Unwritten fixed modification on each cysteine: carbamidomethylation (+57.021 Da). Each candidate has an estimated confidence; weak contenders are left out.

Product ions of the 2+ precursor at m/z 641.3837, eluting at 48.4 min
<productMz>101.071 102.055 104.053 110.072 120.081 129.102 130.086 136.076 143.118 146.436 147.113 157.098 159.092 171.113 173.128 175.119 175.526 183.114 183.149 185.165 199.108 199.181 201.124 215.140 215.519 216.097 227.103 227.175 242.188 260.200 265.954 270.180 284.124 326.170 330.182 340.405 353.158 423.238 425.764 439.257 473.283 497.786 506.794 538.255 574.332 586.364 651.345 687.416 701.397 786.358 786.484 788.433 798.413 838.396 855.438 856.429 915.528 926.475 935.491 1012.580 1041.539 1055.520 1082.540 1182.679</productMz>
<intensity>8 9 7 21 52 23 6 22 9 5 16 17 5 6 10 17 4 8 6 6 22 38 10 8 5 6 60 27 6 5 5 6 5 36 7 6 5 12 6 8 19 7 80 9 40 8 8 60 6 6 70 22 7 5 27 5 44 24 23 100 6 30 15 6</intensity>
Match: VGLPEVITNIAR - 99%
Molecular formula: C57H100N16O17 | Precursor mass error: +5.9 ppm | Share of listed intensity explained: 57% | Bonds covered: 9 of 11 | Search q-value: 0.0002 | Species: Anaerostipes caccae | Precursor neutral mass: 1280.753 Da
Explained peaks:
102.055,imm E
129.102,a2
143.118,GL-CO internal
157.098,b2
171.113,GL internal
175.119,y1
199.108,PE-CO internal
215.140,IT internal
216.097,TN internal
227.103,PE internal
242.188,a3
270.180,b3
326.170,PEV internal
439.257,LPEV internal
473.283,y4
497.786,y9-H2O++
506.794,y9++
574.332,y5
687.416,y6
786.484,y7
915.528,y8
1012.580,y9
1182.679,y11
Likely co-fragmented peptide: LLEAGFIDTFR/2 at m/z 641.35, with b2 227.175, y3 423.238, y5 651.345, y6 798.413, y7 855.438, y8 926.475, y9 1055.520

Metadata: Organisms in this study: Anaerostipes caccae and Pseudoramibacter alactolyticus. Enzyme used for proteolysis: trypsin. The mass spectrometer used was Q Exactive, with HCD as the fragmentation method.